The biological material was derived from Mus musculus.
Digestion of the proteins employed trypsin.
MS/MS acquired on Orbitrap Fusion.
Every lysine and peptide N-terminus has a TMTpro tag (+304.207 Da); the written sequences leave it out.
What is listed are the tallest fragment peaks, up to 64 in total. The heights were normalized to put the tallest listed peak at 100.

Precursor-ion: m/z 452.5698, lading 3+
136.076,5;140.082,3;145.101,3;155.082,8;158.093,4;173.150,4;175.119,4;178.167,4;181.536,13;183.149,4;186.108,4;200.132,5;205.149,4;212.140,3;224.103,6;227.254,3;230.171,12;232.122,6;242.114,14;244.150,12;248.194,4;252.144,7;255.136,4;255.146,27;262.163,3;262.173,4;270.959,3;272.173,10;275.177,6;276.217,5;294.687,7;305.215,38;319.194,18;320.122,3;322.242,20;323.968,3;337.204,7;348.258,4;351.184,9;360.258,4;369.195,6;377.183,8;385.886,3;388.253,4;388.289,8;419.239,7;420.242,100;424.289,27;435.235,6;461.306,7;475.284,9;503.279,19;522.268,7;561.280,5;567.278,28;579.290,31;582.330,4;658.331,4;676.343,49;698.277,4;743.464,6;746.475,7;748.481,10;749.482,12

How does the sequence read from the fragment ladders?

The precursor is at m/z 452.5698, its charge is 3+, and its neutral mass is 1354.688 Da.

Beginning at water plus a proton (19.018), read the y ions from the C-terminus:
y1 175.119: +156.101 = R
y2 272.173: +97.054 = P
y3 435.235: +163.062 = Y
y4 522.268: +87.033 = S
y5 579.290: +57.022 = G
y6 676.343: +97.053 = P
Spacing between the final y ion and MH+: 679.35 = a gap (residues unknown)

b ions read from the N-terminal end; the starting point is a proton (1.007):
b1 420.242: +419.235 = D with the terminal +304.21
b2 567.278: +147.036 = M(+15.99)

Between the cleavages of b 567.278 and y 676.343, by the precursor mass: 113.08 = L/I

The sequence assigned to this spectrum is DM(+15.99)LPGSYPR, and its computed mass is 1354.688 Da. The masses do not tell L from I, so that choice is not read from the ladders.

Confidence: near certain, 99%
Fragment annotation:
175.119	y1
272.173	y2
435.235	y3
522.268	y4
579.290	y5
676.343	y6
420.242	b1
567.278	b2
158.093	y1-NH3
255.146	y2-NH3
561.280	y5-H2O
658.331	y6-H2O
503.279	b2-CH4SO
155.082	PG internal
224.103	PGS-H2O internal
242.114	PGS internal
136.076	imm(Y)
305.215	cleaved tag